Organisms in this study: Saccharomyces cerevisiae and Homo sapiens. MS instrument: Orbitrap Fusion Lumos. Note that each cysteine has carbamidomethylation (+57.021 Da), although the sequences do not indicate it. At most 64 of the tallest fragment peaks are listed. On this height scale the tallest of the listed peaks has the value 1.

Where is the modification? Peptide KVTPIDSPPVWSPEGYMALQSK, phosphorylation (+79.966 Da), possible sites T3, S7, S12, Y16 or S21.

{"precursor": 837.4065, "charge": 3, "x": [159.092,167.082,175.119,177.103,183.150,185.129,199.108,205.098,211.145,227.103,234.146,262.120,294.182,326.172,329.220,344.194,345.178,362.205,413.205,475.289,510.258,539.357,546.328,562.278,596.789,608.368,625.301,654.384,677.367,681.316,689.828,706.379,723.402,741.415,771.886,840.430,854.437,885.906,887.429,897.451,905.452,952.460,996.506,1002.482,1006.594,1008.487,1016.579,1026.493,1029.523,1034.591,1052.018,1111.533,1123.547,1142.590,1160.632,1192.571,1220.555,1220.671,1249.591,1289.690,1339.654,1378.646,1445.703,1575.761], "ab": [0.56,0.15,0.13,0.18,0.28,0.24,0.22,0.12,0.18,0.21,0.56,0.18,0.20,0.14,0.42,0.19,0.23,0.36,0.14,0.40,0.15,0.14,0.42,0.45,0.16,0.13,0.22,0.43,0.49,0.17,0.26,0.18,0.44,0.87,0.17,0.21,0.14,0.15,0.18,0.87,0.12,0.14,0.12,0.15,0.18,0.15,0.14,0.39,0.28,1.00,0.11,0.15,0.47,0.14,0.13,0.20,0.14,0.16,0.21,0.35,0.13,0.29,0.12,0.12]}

y10++ at 562.278, y8 at 897.451 and y10 at 1123.547: consistent with S12, not with Y16. b7 at 741.415, b10 at 1034.591 and b11 at 1220.671: consistent with S12, not with S7. Looking at b6 at 654.384, b7 at 741.415 and b10 at 1034.591, the match is with S12, not with T3. The modification is placed on S12, which gives KVTPIDSPPVWS[+79.9663]PEGYMALQSK.

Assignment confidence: firm, 99%
Peaks accounted for:
234.146 → y2
362.205 → y3
475.289 → y4
546.328 → y5
677.367 → y6
840.430 → y7
897.451 → y8
1026.493 → y9
1123.547 → y10
562.278 → y10++
329.220 → b3
539.357 → b5
654.384 → b6
741.415 → b7
1034.591 → b10
1220.671 → b11
344.194 → y3-H2O
345.178 → y3-NH3
1008.487 → y9-H2O
1192.571 → y11-H3PO4
596.789 → y11-H3PO4++
1378.646 → y12-H3PO4
689.828 → y12-H3PO4++
211.145 → b2-NH3
723.402 → b7-H2O
1016.579 → b10-H2O
1289.690 → b12-H3PO4
1006.594 → a10
185.129 → internal-AL
199.108 → internal-TP
227.103 → internal-PE
294.182 → internal-PPV
326.172 → internal-PID
413.205 → internal-PIDS
510.258 → internal-PIDSP
159.092 → immonium W